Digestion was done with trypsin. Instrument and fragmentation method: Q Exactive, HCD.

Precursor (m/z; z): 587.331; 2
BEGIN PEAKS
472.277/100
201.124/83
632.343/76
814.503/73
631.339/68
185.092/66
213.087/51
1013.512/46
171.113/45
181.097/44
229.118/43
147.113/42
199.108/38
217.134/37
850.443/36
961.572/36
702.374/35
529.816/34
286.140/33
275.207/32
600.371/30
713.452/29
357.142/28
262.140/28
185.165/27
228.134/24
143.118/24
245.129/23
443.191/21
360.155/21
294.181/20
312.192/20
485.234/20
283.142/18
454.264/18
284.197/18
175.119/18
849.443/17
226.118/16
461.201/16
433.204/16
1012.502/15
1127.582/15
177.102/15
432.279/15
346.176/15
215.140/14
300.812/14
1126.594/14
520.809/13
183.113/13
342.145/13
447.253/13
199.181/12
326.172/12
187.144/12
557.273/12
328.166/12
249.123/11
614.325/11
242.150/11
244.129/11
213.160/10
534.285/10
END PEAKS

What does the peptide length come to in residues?
Length: 10 residues.

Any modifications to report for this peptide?
No, none to report.

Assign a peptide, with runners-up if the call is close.
DPFTIKPLDK
Est. probability: 99%

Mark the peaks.
147.113 (y1); 185.092 (a2); 213.087 (b2); 244.129 (y2-H2O); 262.140 (y2); 326.172 (int(PLD)); 328.166 (int(PFT-H2O)); 342.145 (b3-H2O); 346.176 (int(PFT)); 360.155 (b3); 443.191 (b4-H2O); 454.264 (y4-H2O); 461.201 (b4); 472.277 (y4); 520.809 (y9-H2O++); 529.816 (y9++); 600.371 (y5); 713.452 (y6); 814.503 (y7); 961.572 (y8)

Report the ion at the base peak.
The ion y4 gives the peak at m/z 472.277; it corresponds to the last 4 residues (PLDK), charge 1+.